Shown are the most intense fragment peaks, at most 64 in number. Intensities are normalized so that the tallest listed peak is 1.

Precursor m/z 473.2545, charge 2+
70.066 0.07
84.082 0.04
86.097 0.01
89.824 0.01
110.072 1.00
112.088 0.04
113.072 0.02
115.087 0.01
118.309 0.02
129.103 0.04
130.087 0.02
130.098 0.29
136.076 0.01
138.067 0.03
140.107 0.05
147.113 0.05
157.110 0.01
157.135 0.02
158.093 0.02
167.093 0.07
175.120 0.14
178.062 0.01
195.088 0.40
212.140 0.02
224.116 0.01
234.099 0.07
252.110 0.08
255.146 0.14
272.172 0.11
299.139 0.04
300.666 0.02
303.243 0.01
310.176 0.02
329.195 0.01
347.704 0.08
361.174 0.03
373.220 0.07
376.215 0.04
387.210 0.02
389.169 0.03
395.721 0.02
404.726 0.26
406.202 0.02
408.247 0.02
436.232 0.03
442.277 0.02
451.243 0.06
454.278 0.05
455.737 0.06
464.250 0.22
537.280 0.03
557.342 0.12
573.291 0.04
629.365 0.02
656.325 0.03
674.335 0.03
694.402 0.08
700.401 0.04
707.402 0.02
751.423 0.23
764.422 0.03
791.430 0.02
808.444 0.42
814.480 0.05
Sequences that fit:
- HGGHK[Propionyl]TPR [0.90]
Molecular formula: C40H64N16O11 | Intensity explained: 76% | Bonds covered: 7 of 7 | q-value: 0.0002 | Source protein: 5'-AMP-activated protein kinase subunit beta-1 (PRKAB1, Q9Y478) | Location: 14-21 | Organism: Homo sapiens | Order taken from the database: none
Peaks accounted for:
70.066 0.07 "P immonium"
84.082 0.04 "unknown"
86.097 0.01 "unknown"
89.824 0.01 "unknown"
110.072 1.00 "H immonium"
112.088 0.04 "R-NH3 immonium"
113.072 0.02 "unknown"
115.087 0.01 "unknown"
118.309 0.02 "unknown"
129.103 0.04 "unknown"
130.087 0.02 "unknown"
130.098 0.29 "unknown"
136.076 0.01 "unknown"
138.067 0.03 "unknown"
140.107 0.05 "unknown"
147.113 0.05 "unknown"
157.110 0.01 "y_1-H2O"
157.135 0.02 "unknown"
158.093 0.02 "y_1-NH3"
167.093 0.07 "a_2"
175.120 0.14 "y_1"
178.062 0.01 "unknown"
195.088 0.40 "b_2"
212.140 0.02 "unknown"
224.116 0.01 "a_3"
234.099 0.07 "b_3-H2O"
252.110 0.08 "b_3"
255.146 0.14 "y_2-NH3"
272.172 0.11 "y_2"
299.139 0.04 "unknown"
300.666 0.02 "unknown"
303.243 0.01 "unknown"
310.176 0.02 "unknown"
329.195 0.01 "unknown"
347.704 0.08 "y_5²⁺"
361.174 0.03 "a_4"
373.220 0.07 "y_3"
376.215 0.04 "y_6²⁺"
387.210 0.02 "unknown"
389.169 0.03 "b_4"
395.721 0.02 "y_7-H2O²⁺"
404.726 0.26 "y_7²⁺"
406.202 0.02 "unknown"
408.247 0.02 "unknown"
436.232 0.03 "internal GGHK[Propionyl]"
442.277 0.02 "unknown"
451.243 0.06 "unknown"
454.278 0.05 "unknown"
455.737 0.06 "unknown"
464.250 0.22 "parent-H2O²⁺"
537.280 0.03 "unknown"
557.342 0.12 "y_4"
573.291 0.04 "b_5"
629.365 0.02 "unknown"
656.325 0.03 "b_6-H2O"
674.335 0.03 "b_6"
694.402 0.08 "y_5"
700.401 0.04 "unknown"
707.402 0.02 "unknown"
751.423 0.23 "y_6"
764.422 0.03 "unknown"
791.430 0.02 "unknown"
808.444 0.42 "y_7"
814.480 0.05 "unknown"

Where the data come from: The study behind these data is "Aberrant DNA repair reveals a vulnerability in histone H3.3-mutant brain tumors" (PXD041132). The sample was prepared from Homo sapiens. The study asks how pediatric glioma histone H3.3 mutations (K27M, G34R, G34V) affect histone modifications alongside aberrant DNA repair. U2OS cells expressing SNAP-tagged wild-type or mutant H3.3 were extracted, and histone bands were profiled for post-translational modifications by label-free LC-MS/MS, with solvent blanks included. Conditions of this sample: strain: U2OS; material: cells (histone gel bands from total extract). Digestion of the proteins employed trypsin. How were the spectra acquired? On Q Exactive HF, using HCD.